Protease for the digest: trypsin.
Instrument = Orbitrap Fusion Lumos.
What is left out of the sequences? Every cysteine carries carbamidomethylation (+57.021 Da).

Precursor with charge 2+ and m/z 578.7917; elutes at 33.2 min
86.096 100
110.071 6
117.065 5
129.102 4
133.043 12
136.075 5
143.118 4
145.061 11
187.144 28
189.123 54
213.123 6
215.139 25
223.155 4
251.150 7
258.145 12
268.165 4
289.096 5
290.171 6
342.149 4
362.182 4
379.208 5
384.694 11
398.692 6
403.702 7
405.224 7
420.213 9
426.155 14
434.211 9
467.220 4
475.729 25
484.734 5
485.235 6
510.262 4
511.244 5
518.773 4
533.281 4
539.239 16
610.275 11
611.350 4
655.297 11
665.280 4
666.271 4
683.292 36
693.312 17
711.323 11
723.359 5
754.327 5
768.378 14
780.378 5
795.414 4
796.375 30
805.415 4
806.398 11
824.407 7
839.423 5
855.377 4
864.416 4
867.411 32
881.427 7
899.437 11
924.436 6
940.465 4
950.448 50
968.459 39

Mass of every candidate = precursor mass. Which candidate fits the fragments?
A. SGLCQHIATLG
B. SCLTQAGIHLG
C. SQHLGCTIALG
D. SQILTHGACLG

Option: A; peptide: SGLCQHIATLG. The number of matched b and y ions is 14 for A, 3 for B, 5 for C and 3 for D.

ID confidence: 99%
Ion assignments:
imm L/I	86.096
imm H	110.071
a2	117.065
imm C(cam)	133.043
b2	145.061
int TL-CO	187.144
y2	189.123
int TL	215.139
int HI-CO	223.155
int HI	251.150
b3	258.145
int CQ	289.096
y3	290.171
b6²⁺	342.149
int QHI	379.208
b7²⁺	398.692
int CQH	426.155
b8²⁺	434.211
b9-H2O²⁺	475.729
b9²⁺	484.734
b9²⁺ iso1	485.235
int LCQH	539.239
y6	611.350
a6	655.297
b6-H2O	665.280
b6-NH3	666.271
b6	683.292
a7	768.378
b7	796.375
a8	839.423
b8	867.411
y8-H2O	881.427
y8	899.437
a9	940.465
b9-H2O	950.448
b9	968.459